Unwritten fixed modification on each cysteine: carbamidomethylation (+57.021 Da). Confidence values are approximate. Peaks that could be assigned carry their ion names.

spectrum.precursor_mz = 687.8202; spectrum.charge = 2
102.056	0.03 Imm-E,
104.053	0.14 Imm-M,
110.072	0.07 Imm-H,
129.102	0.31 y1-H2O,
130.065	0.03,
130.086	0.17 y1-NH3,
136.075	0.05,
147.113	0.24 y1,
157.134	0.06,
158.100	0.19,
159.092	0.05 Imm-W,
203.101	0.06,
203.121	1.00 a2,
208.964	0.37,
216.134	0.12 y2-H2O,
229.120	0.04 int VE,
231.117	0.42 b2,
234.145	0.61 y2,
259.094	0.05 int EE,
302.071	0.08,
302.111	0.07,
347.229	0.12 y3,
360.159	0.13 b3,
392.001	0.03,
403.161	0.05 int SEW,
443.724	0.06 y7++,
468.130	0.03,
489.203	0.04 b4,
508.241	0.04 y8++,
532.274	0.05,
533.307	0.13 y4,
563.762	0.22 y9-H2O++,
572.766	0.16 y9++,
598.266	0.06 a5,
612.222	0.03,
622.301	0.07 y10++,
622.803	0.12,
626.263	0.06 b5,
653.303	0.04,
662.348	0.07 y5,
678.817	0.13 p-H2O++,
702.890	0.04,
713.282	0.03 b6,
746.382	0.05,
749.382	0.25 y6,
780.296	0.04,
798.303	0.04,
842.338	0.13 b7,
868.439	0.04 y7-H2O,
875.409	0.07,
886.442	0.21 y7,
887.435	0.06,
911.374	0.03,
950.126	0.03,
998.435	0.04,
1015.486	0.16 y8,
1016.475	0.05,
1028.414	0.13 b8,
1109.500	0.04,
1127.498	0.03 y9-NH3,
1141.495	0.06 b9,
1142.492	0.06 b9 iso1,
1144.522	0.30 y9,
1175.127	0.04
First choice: MVEEHSEWLSK
Confidence: secure
Lower-ranked matches: none
Modified residues: none; Molecular formula: C60H91N15O20S; Calculated monoisotopic mass: 1373.6286 Da; Observed mass: 1373.626 Da

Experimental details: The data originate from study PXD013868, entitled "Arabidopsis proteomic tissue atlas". Source species: Arabidopsis thaliana. Conditions of this sample: strain: Columbia-0; genotype: wild type. The peptides come from proteins digested with trypsin. Spectra from Q Exactive HF, fragmentation method HCD.